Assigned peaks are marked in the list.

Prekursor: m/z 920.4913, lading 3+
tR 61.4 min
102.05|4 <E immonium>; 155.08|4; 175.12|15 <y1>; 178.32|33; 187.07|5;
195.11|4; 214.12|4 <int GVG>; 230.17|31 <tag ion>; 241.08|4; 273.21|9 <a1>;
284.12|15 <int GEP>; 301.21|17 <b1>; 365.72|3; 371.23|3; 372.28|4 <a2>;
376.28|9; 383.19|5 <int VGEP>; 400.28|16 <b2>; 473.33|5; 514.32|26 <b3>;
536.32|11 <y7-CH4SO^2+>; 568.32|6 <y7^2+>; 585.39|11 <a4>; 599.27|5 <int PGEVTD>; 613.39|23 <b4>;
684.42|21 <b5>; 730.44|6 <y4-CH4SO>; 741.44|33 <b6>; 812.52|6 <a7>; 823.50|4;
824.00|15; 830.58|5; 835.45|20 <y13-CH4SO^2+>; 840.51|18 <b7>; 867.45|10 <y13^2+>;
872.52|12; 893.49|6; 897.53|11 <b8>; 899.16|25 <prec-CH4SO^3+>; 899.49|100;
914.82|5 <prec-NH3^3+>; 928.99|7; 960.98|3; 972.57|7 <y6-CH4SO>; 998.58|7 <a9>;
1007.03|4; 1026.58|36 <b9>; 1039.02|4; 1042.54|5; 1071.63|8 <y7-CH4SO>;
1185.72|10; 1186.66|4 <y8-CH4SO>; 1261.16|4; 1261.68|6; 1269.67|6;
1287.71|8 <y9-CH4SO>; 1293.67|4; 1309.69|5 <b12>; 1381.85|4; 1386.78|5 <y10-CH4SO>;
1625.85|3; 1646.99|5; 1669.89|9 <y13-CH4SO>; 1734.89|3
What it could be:
1. [+229.1629]-AVNVAGVGEPGEVTDVIEM[+15.9949]K[+229.1629]DR - 99%
PTMs: a TMT 6/10/11-plex tag on the N-terminus, oxidation on M19 and a TMT 6/10/11-plex tag on K20
Monoisotopic mass: 2758.4577 Da
Matched intensity: 61%
Cleavages seen: 12 of 21
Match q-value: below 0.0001
Protein match: Titin (Ttn, A2ASS6)
Position in protein: 18286-18307
Species: Mus musculus
Neutral mass: 2758.452 Da
Stretches of unproven order: P10-E12, V13-D15, V16-D21

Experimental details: The sample comes from Mus musculus. Sample details: strain: C57BL/6J; material: quadriceps muscle; extract: TiO2 phosphopeptide enrichment (acetyl-lysine flow-through); sex: female; mixed groups: young, aged, aged + Corylin, pooled reference. Cleavage enzyme: trypsin. The measurements were made on Orbitrap Fusion Lumos.